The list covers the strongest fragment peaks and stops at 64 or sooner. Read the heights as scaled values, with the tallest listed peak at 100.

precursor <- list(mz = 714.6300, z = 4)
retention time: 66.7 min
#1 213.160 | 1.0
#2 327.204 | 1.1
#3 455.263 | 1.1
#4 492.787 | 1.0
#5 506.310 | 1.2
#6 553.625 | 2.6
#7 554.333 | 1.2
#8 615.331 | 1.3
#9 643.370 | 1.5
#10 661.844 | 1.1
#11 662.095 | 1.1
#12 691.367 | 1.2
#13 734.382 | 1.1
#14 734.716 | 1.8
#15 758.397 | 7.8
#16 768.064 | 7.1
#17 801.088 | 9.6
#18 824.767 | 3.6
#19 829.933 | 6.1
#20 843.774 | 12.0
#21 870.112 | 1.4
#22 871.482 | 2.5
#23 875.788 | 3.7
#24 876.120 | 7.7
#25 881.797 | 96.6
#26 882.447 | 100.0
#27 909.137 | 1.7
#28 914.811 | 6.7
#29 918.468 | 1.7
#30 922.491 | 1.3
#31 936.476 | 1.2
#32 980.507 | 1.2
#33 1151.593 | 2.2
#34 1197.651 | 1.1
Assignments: 506.310 is y_4, 643.370 is y_5, 758.397 is y_6, 871.482 is y_7, 492.787 is y_8++, 829.933 is y_14++, 553.625 is y_14+++, 922.491 is y_16++, 615.331 is y_16+++, 691.367 is y_18+++, 734.382 is y_19+++, 1151.593 is y_20++, 768.064 is y_20+++, 801.088 is y_21+++, 824.767 is y_22+++, 843.774 is y_23+++, 881.797 is y_24+++, 914.811 is y_25+++, 213.160 is b_2, 327.204 is b_3, 455.263 is b_5, 554.333 is b_6, 1197.651 is b_12, 936.476 is b_18++, 734.716 is y_19+++ 13C
Plausible peptides:
* IVNGAVTELDGKPVSEFDLIDHFIAR [0.99]
Mods: none
Formula: C129H203N33O40
Error: +1.5 ppm
Intensity explained: 59%
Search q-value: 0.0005
Order taken from the database: L9-D10, G11-K12, P13-D18, F23-R26

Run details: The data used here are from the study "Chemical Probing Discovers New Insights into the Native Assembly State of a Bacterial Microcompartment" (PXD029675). The sample was sourced from Salmonella enterica subsp. enterica serovar Typhimurium str. LT2. Experimental condition: strain: LT2; treatment: DSSO cross-linker. Protein digestion was performed with trypsin. The measurements used Orbitrap Fusion Lumos as the mass spectrometer and CID for fragmentation.